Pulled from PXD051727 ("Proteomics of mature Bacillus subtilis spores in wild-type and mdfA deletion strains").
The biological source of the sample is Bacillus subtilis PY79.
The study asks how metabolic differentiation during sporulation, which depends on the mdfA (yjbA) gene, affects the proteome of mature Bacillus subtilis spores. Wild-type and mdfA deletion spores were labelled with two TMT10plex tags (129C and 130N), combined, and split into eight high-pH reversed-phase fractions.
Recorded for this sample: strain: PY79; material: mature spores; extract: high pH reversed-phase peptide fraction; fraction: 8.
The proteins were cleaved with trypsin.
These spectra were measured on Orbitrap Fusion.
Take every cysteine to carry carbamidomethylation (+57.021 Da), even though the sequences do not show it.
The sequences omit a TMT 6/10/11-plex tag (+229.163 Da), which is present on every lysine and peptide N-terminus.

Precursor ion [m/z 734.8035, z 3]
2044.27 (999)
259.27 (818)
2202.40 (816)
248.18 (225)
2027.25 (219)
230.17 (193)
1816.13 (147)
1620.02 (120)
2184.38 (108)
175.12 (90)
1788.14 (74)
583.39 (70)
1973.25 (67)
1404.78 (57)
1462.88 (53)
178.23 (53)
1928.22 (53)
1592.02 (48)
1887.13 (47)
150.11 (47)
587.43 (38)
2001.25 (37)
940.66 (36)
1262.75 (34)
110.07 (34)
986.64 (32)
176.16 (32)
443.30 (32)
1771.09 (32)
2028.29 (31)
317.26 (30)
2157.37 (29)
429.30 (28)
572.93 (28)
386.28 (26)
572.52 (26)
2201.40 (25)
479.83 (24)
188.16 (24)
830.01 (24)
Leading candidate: KLANTFEKPVLVR, good, 90%
PTMs: only the fixed ones; Matched intensity: 36%; Cleavages seen: 8 of 12; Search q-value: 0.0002; Neutral mass: 2201.389 Da
Explained peaks:
y1	175.12
tag ion	230.17
b3++	386.28
b4++	443.30
y5	583.39
b1	587.43
y6	940.66
b5	986.64
b7	1262.75
a8	1592.02
b8	1620.02
a10	1788.14
b10	1816.13
b12	2028.29
precursor	2202.40